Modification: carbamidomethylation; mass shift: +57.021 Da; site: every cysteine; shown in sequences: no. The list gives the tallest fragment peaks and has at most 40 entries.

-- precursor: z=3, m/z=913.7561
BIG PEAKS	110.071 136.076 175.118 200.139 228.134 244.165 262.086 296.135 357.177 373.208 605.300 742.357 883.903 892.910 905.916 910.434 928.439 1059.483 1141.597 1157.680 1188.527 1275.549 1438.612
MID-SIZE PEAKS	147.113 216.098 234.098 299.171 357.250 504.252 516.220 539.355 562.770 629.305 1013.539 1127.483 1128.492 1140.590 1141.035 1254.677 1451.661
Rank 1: GTHYGLLANSSSIYSEMWHTQSNR
Confidence: very strong, 99%
Could also be: none
Chemical formula: C118H175N35O39S
Precursor mass error: -1.5 ppm
Share of listed intensity explained: 47%
Cleavages seen: 13 of 23
From protein: Iron-sulfur clusters transporter ABCB7, mitochondrial (Abcb7, Q61102)
Observed mass: 2738.246 Da
Annotated peaks:
| m/z | ion |
|---|---|
| 110.071 | immonium H |
| 136.076 | immonium Y |
| 175.118 | y1 |
| 216.098 | internal QS |
| 296.135 | b3 |
| 299.171 | internal LAN |
| 504.252 | y4 |
| 516.220 | b5 |
| 605.300 | y5 |
| 629.305 | b6 |
| 742.357 | y6 |
| 910.434 | b9-NH3 |
| 928.439 | y7 |
| 1059.483 | y8 |
| 1141.035 | y20²⁺ |
| 1188.527 | y9 |
| 1275.549 | y10 |
| 1438.612 | y11 |

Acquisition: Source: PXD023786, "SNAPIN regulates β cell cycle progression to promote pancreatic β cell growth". Organism(s): Mus musculus. Experimental condition: strain: Min6; material: pancreatic beta cell line cells; treatment: anti-Flag pull-down; extract: Flag immunoprecipitation eluate. Proteins were proteolysed with trypsin. Instrument and fragmentation method: Orbitrap Fusion Lumos, HCD.